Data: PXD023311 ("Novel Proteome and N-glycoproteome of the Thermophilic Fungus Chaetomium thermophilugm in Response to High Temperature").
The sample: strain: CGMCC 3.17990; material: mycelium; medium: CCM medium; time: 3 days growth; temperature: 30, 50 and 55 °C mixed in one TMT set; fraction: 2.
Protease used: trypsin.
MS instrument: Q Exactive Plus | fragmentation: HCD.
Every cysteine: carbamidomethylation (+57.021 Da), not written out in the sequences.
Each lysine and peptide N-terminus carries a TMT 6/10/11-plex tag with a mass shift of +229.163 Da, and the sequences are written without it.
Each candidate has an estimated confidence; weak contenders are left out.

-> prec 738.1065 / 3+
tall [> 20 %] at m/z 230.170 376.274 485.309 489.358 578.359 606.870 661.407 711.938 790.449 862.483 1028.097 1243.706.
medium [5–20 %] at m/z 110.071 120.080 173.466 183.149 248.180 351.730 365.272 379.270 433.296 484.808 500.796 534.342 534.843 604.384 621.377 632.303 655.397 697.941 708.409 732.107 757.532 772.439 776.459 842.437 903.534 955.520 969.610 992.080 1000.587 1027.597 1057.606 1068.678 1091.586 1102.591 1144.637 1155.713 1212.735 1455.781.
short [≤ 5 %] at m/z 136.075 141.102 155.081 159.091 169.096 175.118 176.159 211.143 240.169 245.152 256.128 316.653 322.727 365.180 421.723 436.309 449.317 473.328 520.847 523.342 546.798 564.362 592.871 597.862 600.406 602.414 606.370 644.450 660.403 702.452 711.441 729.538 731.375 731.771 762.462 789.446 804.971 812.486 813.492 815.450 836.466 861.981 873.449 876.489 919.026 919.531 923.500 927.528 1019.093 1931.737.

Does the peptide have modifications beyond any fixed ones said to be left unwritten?
No modifications to list.

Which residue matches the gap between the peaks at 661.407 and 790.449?
Gap 129.042: glutamate (E), residue mass 129.043.

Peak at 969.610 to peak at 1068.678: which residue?
Subtraction gives 99.068, which matches the residue mass of valine (V) (99.068).

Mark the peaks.
m/z 376.27: y1+
m/z 489.36: y2+
m/z 604.38: y3+
m/z 661.41: y4+
m/z 790.45: y5+
m/z 903.53: y6+
m/z 1000.59: y7+
m/z 500.80: y7++
m/z 1057.61: y8+
m/z 1144.64: y9+
m/z 1243.71: y10+
m/z 1455.78: y12+
m/z 644.45: b2+
m/z 322.73: b2++
m/z 757.53: b3+
m/z 379.27: b3++
m/z 969.61: b5+
m/z 485.31: b5++
m/z 1068.68: b6+
m/z 534.84: b6++
m/z 1155.71: b7+
m/z 578.36: b7++
m/z 1212.74: b8+
m/z 606.87: b8++
m/z 655.40: b9++
m/z 711.94: b10++
m/z 776.46: b11++
m/z 804.97: b12++
m/z 862.48: b13++
m/z 919.03: b14++
m/z 772.44: y5-H2O+
m/z 597.86: b8-H2O++
m/z 729.54: a3+
m/z 732.11: p-H2O+++
m/z 155.08: internal GP
m/z 183.15: internal LP-CO
m/z 211.14: internal LP
m/z 230.17: whole tag
m/z 919.53: b14++ M+1

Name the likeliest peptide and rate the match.
GKLPDVSGPIEGDLK, 99%

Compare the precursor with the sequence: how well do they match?
Calculated m/z 738.1100 implies an error of -4.8 ppm.

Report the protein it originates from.
Kinase (CTHT_0035620, G0S6Z8, Chaetomium thermophilum), residues 313 to 327.